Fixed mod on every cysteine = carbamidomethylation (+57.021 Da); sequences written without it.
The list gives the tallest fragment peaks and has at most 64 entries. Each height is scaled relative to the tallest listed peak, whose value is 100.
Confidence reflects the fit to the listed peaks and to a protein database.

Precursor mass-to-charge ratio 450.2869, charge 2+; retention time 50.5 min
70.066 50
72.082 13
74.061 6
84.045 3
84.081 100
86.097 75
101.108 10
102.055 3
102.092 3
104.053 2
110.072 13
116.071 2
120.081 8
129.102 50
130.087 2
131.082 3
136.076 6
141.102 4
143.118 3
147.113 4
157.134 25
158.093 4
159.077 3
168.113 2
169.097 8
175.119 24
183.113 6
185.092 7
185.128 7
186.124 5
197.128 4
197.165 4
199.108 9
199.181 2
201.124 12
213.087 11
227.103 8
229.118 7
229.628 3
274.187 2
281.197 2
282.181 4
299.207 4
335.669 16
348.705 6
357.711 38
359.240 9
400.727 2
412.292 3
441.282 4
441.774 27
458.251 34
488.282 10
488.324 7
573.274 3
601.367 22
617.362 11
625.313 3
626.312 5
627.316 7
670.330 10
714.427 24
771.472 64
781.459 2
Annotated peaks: 84.045 Imm-E-H2O, 84.081 Imm-K-NH3, 86.097 Imm-L/I, 101.108 a1, 102.055 Imm-E, 158.093 y1-NH3, 168.113 b2-H2O, 169.097 b2-NH3, 175.119 y1, 186.124 b2, 281.197 b3-H2O, 282.181 b3-NH3, 299.207 b3, 359.240 y3, 412.292 b4, 441.282 p-H2O^2+, 441.774 p-NH3^2+, 488.282 y4, 601.367 y5, 771.472 y7
Top hit: KGLLEALR
P(correct): 99%
Mods: none | Formula: C40H74N12O11 | Precursor error: -0.8 ppm | Explained intensity: 46% | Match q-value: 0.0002 | Measured neutral mass: 898.559 Da

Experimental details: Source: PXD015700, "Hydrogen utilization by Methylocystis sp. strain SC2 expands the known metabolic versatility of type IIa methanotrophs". The sample was sourced from Methylocystis hydrogenophila. Digested with trypsin. Instrument: Q Exactive.